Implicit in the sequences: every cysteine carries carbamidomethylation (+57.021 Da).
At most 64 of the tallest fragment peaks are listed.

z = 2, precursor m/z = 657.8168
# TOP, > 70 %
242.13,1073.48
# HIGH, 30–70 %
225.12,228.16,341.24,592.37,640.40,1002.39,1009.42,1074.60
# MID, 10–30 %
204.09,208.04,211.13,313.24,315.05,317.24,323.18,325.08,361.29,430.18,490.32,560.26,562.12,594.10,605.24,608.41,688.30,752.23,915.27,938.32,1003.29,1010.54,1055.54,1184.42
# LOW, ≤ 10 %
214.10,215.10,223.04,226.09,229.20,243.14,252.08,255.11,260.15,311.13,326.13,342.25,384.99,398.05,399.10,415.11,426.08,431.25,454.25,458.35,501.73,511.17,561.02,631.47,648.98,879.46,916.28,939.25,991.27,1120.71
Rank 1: LQASYM(ox)DETLK (secure)
Modified residues: oxidation on M6
Molecular formula: C56H91N13O21S
Monoisotopic mass: 1313.6173 Da
Error: +1.3 ppm
Matched intensity: 45%
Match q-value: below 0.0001
Source protein: Acetyl-coenzyme A carboxylase carboxyl transferase subunit alpha (accA, O34847)
Position in protein: 277-287
Protein's organism: Bacillus subtilis
Precursor neutral mass: 1313.619 Da
Labelled peaks: 260.15 y2; 361.29 y3; 490.32 y4; 605.24 y5; 752.23 y6; 915.27 y7; 458.35 y7++; 1002.39 y8; 501.73 y8++; 1073.48 y9; 242.13 b2; 313.24 b3; 1184.42 y10-NH3; 592.37 y10-H2O++; 225.12 b2-NH3; 214.10 a2; 1055.54 b9 or y9-H2O; 648.98 p-H2O++; 916.28 y7 iso1; 1003.29 y8 iso1; 1074.60 y9 iso1

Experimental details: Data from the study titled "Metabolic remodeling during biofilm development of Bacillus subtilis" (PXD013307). The sample material stems from Bacillus subtilis subsp. subtilis NCIB 3610 = ATCC 6051 = DSM 10. The sample: strain: NCIB 3610; material: pellicle biofilm cells; time: 28 h. Enzyme: trypsin. Fragmentation type: HCD. Low-resolution MS/MS; allow 0.5 m/z on fragment masses.